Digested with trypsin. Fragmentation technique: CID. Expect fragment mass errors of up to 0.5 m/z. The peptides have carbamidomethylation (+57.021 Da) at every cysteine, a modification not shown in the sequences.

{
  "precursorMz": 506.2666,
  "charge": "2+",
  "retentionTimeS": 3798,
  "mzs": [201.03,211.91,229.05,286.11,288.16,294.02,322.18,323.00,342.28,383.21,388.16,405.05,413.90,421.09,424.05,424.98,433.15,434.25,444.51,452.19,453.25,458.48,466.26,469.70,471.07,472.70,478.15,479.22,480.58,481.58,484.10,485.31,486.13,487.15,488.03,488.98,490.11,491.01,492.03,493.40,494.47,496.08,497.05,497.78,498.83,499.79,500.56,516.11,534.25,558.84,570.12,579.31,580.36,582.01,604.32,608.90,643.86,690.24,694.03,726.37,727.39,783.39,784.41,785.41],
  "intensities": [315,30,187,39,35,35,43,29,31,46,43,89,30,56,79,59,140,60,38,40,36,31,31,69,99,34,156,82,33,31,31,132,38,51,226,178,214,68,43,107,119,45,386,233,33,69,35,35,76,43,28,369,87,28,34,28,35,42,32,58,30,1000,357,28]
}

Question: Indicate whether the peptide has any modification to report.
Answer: Nope.

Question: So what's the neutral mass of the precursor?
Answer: Using (m/z − 1.00728) × 2, the mass is 1010.519 Da.

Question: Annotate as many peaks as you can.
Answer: 201.03 (a2); 229.05 (b2); 286.11 (b3); 322.18 (y2); 433.15 (b4); 478.15 (y4); 497.05 (prec-H2O 2+); 534.25 (b5); 579.31 (y5); 580.36 (y5 isotope); 690.24 (b7); 726.37 (y6); 727.39 (y6 isotope); 783.39 (y7); 784.41 (y7 isotope)

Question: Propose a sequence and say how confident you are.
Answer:
1) DIGFTGVFR (99%)